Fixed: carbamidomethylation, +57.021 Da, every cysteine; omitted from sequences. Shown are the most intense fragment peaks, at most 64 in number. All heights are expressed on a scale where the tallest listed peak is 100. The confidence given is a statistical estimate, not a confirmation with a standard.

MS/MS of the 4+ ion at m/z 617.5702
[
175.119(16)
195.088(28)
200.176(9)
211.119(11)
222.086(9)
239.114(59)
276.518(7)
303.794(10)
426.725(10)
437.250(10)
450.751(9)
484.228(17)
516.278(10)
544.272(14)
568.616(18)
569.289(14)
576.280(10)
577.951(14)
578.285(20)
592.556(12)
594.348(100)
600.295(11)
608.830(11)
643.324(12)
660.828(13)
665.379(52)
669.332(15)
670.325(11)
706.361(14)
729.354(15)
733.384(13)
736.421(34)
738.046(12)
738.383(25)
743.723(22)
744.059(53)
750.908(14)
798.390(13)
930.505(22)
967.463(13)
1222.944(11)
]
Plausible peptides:
1. THLDRQESPSVSVTGHAAPGHKR [0.99]
Modified residues: none
Formula: C103H167N37O34
Theoretical neutral mass: 2466.2476 Da
Error: +1.7 ppm
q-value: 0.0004
Source protein: Zinc-alpha-2-glycoprotein (AZGP1, Q3ZCH5)
Residues: 196-218
Protein's organism: Bos taurus
Observed mass: 2466.252 Da
Order not fixed by the main ion series: T1-H2, L3-S8, P9-S10, V11-S12, P19-K22
Peak identities: 594.348 y5; 239.114 b2; 744.059 y21^3 iso1; 665.379 y6; 736.421 y7; 195.088 internal GH; 743.723 y21^3; 930.505 y9; 578.285 b16^3 iso1; 484.228 b8^2; 175.119 y1; 669.332 b12^2; 750.908 y15^2; 577.951 b16^3; 967.463 b8; 733.384 b6-H2O; 211.119 a2; 516.278 y10^2; 437.250 y8^2; 576.280 b10^2

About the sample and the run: The sample is from Bos taurus. Sample conditions: material: commercial serum albumin preparation; commercial source: Amersham/GE Healthcare; extract: reduced, carbamidomethylated, trypsin digest. Enzyme: trypsin. Spectra were recorded on Q Exactive using HCD fragmentation.